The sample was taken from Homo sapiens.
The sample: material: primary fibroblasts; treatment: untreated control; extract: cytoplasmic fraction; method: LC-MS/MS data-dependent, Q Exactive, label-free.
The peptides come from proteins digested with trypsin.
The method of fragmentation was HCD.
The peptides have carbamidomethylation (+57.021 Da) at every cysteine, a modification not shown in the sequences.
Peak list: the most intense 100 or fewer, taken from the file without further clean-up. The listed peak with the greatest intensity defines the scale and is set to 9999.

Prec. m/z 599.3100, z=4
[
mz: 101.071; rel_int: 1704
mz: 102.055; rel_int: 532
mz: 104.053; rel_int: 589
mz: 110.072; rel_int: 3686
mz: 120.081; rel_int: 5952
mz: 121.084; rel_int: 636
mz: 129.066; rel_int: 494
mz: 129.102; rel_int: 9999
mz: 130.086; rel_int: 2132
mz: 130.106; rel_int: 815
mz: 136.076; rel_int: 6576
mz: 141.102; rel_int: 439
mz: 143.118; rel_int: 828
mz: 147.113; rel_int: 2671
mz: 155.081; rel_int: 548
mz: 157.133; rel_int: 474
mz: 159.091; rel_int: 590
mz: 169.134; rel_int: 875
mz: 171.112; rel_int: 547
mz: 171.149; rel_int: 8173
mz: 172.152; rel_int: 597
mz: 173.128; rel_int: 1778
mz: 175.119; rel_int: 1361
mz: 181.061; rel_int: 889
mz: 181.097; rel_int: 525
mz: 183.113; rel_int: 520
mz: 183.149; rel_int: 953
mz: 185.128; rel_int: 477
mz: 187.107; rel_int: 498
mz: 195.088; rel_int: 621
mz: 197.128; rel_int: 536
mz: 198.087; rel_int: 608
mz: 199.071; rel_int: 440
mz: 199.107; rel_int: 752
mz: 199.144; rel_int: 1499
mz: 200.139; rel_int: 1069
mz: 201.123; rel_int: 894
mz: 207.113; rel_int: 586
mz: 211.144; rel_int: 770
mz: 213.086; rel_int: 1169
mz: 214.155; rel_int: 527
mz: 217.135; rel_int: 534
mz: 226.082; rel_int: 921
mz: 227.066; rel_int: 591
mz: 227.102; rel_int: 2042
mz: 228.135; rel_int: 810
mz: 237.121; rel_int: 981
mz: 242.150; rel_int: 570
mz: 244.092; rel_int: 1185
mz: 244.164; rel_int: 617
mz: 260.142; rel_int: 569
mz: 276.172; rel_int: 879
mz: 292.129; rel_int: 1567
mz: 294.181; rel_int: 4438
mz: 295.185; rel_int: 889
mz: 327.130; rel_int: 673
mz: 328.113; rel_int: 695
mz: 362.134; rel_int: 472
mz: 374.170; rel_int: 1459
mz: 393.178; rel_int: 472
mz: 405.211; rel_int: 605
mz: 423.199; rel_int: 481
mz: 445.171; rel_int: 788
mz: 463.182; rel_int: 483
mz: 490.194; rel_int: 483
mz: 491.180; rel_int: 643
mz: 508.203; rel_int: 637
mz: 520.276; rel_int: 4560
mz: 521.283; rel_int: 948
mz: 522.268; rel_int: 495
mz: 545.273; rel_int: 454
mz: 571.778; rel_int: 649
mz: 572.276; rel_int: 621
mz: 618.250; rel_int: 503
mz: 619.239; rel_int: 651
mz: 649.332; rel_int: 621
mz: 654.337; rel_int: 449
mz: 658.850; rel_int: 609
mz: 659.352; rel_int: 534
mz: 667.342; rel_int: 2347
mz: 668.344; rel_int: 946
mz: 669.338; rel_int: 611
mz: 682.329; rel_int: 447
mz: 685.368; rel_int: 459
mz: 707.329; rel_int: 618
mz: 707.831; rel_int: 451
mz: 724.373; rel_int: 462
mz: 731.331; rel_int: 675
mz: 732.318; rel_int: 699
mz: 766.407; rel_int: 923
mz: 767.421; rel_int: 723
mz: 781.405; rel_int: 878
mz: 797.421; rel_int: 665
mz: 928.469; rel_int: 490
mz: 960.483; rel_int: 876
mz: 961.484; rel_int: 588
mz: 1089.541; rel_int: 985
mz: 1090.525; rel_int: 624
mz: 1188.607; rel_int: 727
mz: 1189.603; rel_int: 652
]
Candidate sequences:
#1 VVQDTYQIMKVEGHVFPEFK (near certain, 99%)
Modified residues: none
Taxon: Homo sapiens
Precursor neutral mass: 2393.211 Da
Residues the ladder does not order: Q3-I8, G13-H14, P17-E18
Annotation:
129.102 y1-H2O
171.149 a2
136.076 imm(Y)
120.081 imm(F)
520.276 y4
294.181 y2
110.072 imm(H)
147.113 y1
667.342 y5
130.086 y1-NH3
227.102 internal PE
101.071 imm(Q)
292.129 internal YQ
199.144 b2
374.170 internal FPE
244.092 internal QD
200.139 internal VQ-CO
1089.541 y9
521.283 y4 M+1
668.344 y5 M+1
766.407 y6
295.185 y2 M+1
276.172 y2-H2O
960.483 y8
130.106 y1-H2O M+1
228.135 internal VQ
199.107 internal PE-CO
1188.607 y10
1189.603 y10 M+1
508.203 internal QDTY
121.084 imm(F) M+1
195.088 internal GH
649.332 y5-H2O
658.850 y11++
405.211 y3-H2O
172.152 a2 M+1
104.053 imm(M)
961.484 y8 M+1
242.150 internal QI
260.142 internal MK
659.352 y11++ M+1
102.055 imm(E)
214.155 internal QI-CO
423.199 internal VEGH
393.178 internal TYQ
724.373 y12++
545.273 y9++